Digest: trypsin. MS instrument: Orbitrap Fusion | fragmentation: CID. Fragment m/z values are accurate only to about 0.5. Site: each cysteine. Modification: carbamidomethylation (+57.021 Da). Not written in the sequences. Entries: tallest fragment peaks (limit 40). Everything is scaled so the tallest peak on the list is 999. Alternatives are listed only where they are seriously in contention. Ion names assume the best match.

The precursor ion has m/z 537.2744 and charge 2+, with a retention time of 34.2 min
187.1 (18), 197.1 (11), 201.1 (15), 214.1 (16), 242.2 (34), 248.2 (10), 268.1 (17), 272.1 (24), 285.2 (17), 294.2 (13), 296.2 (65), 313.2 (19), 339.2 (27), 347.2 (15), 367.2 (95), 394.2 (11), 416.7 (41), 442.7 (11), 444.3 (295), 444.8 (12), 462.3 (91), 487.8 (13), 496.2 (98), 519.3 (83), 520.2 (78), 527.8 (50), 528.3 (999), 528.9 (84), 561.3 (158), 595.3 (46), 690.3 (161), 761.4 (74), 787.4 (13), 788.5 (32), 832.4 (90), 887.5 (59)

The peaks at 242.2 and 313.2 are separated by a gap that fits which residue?
The gap amounts to 71.0; the matching residue is alanine (A) at residue mass 71.0.

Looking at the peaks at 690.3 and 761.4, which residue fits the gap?
The spacing comes out at 71.1. That corresponds to alanine (A), residue mass 71.0.

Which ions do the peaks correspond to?
347.2: y(3) +AEK, 462.3: y(4) +D, 561.3: y(5) +V, 690.3: y(6) +E, 761.4: y(7) +A, 832.4: y(8) +A, 416.7: y(8)++, 242.2: b(2) +QL, 313.2: b(3) +A, 444.3: y(4)-H2O, 272.1: y(5)-H2O++, 296.2: b(3)-NH3, 367.2: b(4)-NH3, 496.2: b(5)-NH3, 595.3: b(6)-NH3, 528.3: precursor-H2O++

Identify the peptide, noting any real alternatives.
1) QLAAEVDAEK - 99%

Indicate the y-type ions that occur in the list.
y3, y4, y5, y6, y7 and y8.

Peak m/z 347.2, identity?
The peak at m/z 347.2 comes from y(3), that is, the last 3 residues (AEK), charge 1+.

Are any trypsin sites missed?
None present.